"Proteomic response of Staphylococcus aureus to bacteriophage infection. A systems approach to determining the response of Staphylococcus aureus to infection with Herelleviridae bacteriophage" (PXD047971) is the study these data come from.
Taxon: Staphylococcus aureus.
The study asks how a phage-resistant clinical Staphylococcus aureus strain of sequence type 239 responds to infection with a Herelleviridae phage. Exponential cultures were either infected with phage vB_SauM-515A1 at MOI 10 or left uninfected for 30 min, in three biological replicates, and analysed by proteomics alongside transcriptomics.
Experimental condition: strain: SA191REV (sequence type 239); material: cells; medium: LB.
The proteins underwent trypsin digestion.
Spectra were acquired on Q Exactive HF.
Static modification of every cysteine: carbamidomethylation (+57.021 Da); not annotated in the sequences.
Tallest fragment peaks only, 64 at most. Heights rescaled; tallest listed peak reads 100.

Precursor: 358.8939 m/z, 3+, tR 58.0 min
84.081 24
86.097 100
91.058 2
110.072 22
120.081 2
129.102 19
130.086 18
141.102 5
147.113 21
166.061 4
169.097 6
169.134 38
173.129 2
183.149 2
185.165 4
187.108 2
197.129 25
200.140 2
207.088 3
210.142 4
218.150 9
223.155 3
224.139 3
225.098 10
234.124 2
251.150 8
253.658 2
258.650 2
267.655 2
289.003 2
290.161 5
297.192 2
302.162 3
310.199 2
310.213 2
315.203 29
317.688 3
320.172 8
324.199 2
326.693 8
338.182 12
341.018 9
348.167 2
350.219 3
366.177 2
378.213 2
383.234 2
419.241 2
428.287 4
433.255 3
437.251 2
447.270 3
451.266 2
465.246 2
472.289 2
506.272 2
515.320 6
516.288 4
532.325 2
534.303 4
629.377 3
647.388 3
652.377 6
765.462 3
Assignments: y1 +K 147.113, y2 +A 218.150, y3 +P 315.203, y4 +L 428.287, y5 +S 515.320, y6 +H 652.377, y6^2 326.693, y7 +I 765.462, y7^2 383.234, b3 +IPV 310.213, b6 +IHS 647.388, b6^2 324.199, y1-18 129.102, y1-17 130.086, y2-18 200.140, y3-18 297.192, y6-18^2 317.688, y9-18^2 472.289, b6-18 629.377, a2 183.149, int PA-28 141.102, int PA 169.097, int PV-28 169.134, int PV 197.129, int HS-18 207.088, int IH-28 223.155, int HS 225.098, int IH 251.150, int IHS-18 320.172, int IHS 338.182, int VIH 350.219, int VIHS 437.251, int PVIH 447.270, int IHSL 451.266, int PVIHS 534.303, immonium K-17 84.081, immonium L/I 86.097, immonium H 110.072
Top candidate: IPVIHSLPAK (prob. 0.99)
Modified residues: none | Molecular formula: C51H87N13O12 | Calculated monoisotopic mass: 1073.6597 Da | Matched intensity: 86% | Bonds covered: 7 of 9 | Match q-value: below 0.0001 | Neutral mass: 1073.660 Da | Residues the ladder does not order: I1-V3